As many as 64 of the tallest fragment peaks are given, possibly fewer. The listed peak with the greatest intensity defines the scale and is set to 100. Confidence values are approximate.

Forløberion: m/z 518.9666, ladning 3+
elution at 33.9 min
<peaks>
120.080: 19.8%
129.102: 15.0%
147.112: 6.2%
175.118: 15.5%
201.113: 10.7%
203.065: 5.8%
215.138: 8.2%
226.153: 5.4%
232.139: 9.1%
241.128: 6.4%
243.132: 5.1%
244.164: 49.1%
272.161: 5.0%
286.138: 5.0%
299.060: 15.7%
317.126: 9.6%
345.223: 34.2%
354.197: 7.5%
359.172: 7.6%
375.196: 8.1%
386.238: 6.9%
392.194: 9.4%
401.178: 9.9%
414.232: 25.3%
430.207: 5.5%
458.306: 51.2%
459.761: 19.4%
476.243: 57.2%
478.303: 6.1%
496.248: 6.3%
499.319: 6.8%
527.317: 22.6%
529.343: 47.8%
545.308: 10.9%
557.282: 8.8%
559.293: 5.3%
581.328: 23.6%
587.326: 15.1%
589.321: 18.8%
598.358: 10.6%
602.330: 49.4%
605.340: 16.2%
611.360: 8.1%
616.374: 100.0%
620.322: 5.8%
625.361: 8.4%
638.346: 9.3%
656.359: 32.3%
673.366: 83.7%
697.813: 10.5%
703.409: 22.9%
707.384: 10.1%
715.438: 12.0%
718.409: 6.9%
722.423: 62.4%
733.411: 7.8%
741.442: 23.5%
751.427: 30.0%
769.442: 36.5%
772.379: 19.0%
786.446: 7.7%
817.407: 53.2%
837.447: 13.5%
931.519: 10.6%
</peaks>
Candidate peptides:
  ELIKDGIIAGGMIPK - 0.99
PTMs: none
Molecular formula: C70H123N17O20S
Theoretical neutral mass: 1553.8851 Da
Explained intensity: 35%
Bond coverage: 8 of 14
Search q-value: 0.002
From protein: acetylglutamate kinase (A6XGV3)
Protein positions: 273-287
Measured neutral mass: 1553.878 Da
Order not shown by the fragments: E1-L2, I3-G6, G11-I13
Labelled peaks: y1 147.11, y2 244.16, y5 545.31, y6 602.33, y7 673.37, y8 786.45, b2 243.13, b6 656.36, b7 769.44, y1-H2O 129.10, y2-H2O 226.15, b5-H2O 581.33, b6-H2O 638.35, b7-H2O 751.43, a2 215.14, a7 741.44, internal DGI 286.14, internal AGGM 317.13, internal GGMI 359.17, internal IKDG 414.23

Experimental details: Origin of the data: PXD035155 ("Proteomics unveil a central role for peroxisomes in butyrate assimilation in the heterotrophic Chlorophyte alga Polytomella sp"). Sample from Polytomella sp. SAG 198.80. Experimental condition: strain: SAG 198.80; material: cells; medium: HAP medium with acetate (1 gC/L); time: exponential growth phase. Digestion was done with trypsin. Run on Q Exactive HF.